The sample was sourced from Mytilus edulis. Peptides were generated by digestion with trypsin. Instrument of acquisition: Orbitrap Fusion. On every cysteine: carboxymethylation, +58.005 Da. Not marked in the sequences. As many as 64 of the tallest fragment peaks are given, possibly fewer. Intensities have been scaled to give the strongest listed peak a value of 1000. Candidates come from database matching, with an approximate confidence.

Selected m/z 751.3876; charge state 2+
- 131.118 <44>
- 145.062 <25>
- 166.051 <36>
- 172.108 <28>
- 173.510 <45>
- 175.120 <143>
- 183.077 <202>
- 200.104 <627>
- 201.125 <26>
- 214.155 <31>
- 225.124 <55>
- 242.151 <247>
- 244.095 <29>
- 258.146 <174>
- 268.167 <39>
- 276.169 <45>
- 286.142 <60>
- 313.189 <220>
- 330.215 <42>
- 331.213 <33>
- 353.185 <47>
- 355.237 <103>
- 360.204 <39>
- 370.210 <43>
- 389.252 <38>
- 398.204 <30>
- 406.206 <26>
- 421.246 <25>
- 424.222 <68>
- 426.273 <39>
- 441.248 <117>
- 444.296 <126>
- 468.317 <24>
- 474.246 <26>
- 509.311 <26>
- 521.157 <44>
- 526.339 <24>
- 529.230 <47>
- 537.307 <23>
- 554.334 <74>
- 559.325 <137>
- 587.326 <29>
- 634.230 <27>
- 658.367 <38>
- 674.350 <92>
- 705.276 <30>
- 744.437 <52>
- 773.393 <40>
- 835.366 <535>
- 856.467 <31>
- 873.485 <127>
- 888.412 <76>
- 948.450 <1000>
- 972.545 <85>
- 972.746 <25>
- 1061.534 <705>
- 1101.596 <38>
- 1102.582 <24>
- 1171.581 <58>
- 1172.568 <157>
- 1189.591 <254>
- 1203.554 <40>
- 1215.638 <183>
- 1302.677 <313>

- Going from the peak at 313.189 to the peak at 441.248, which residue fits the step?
  Between the peaks lies a gap of 128.059, matching glutamine (Q), for which the residue mass is 128.059.

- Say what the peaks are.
  175.12 y1; 331.21 y2; 444.30 y3; 559.33 y4; 674.35 y5; 835.37 y6; 948.45 y7; 1061.53 y8; 1189.59 y9; 1302.68 y10; 200.10 b2; 313.19 b3; 441.25 b4; 554.33 b5; 1171.58 b10; 1172.57 y9-NH3; 183.08 b2-NH3; 424.22 b4-NH3; 537.31 b5-NH3; 172.11 a2; 526.34 a5; 214.16 int QL-CO; 242.15 int QL; 355.24 int LQI; 370.21 int QLQ; 468.32 int LQIL

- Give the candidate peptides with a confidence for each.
  AQLQILCDDLK(fo)R
Probability correct: 90%

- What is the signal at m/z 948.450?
  Identity of m/z 948.450: y7 - the last 7 residues (LCDDLKR), charge 1+.

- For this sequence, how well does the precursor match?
  That is an error of 0.0 ppm, since the calculated m/z is 751.3876.

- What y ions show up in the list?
  y1, y2, y3, y4, y5, y6, y7, y8, y9 and y10.